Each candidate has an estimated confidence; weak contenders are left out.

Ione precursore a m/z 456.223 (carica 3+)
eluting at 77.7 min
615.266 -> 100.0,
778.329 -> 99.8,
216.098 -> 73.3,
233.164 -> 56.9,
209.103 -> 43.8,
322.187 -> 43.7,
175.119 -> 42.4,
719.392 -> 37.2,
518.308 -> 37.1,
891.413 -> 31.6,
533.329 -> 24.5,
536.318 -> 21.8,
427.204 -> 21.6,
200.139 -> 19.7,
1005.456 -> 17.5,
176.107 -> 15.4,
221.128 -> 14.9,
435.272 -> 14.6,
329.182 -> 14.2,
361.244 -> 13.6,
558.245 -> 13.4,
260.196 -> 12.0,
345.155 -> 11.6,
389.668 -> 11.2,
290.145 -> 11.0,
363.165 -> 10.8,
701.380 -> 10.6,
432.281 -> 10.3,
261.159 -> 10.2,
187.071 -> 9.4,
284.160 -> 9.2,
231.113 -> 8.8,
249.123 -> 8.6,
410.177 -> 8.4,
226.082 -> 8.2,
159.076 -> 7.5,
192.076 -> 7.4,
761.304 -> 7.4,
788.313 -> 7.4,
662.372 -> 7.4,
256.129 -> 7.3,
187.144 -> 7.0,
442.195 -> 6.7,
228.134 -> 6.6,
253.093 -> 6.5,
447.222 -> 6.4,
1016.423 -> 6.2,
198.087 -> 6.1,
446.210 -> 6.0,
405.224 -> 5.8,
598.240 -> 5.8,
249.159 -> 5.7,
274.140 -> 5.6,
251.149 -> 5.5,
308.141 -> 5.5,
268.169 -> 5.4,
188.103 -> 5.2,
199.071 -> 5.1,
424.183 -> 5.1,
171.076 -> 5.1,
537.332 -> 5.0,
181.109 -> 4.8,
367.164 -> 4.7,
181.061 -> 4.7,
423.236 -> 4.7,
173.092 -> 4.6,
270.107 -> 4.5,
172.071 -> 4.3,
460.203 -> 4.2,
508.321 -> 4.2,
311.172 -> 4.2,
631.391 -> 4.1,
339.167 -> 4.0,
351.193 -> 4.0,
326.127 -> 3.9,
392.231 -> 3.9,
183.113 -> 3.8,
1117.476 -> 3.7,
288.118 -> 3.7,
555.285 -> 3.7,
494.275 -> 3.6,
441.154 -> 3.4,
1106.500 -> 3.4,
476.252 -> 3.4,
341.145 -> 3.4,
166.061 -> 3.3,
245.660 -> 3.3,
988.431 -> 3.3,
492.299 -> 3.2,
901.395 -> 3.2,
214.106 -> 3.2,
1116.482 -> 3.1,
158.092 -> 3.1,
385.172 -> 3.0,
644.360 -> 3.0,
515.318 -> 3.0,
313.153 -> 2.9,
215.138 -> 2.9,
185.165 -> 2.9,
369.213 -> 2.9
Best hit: IFTNLYGMHDR, 99%
Modifications: none
Chemical formula: C61H91N17O17S
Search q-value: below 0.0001
Order not shown by the fragments: I1-F2
Peaks accounted for:
- y1 +R, 175.119
- y2 +D, 290.145
- y3 +H, 427.204
- y3 2+, 214.106
- y4 +M, 558.245
- y5 +G, 615.266
- y6 +Y, 778.329
- y6 2+, 389.668
- y7 +L, 891.413
- y7 2+, 446.210
- y8 +N, 1005.456
- y9 +T, 1106.500
- b2 +IF, 261.159
- b4 +TN, 476.252
- y1-NH3, 158.092
- y3-NH3, 410.177
- y5-NH3, 598.240
- y6-NH3, 761.304
- y8-NH3, 988.431
- a2, 233.164
- internal TNL-H2O, 311.172
- internal GMH, 326.127
- internal TNL, 329.182
- internal FTN-H2O, 345.155
- internal FTN, 363.165
- internal GMHD, 441.154
Further peaks fit a co-eluting peptide: AHLLTIGETATIK [z=3] - b2 209.103, y2 260.196, b3 322.187, y3 361.244, y4 432.281, b4 435.272, y5 533.329, b5 536.318, y6 662.372, y7 719.392

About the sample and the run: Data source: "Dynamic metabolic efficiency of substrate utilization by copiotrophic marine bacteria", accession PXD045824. Organisms in this study: Alteromonas macleodii and Ruegeria pomeroyi DSS-3. The sample: strain: DSS-3; material: cells; medium: acetate. The proteins had been digested by trypsin. Instrument for these spectra: Orbitrap Fusion.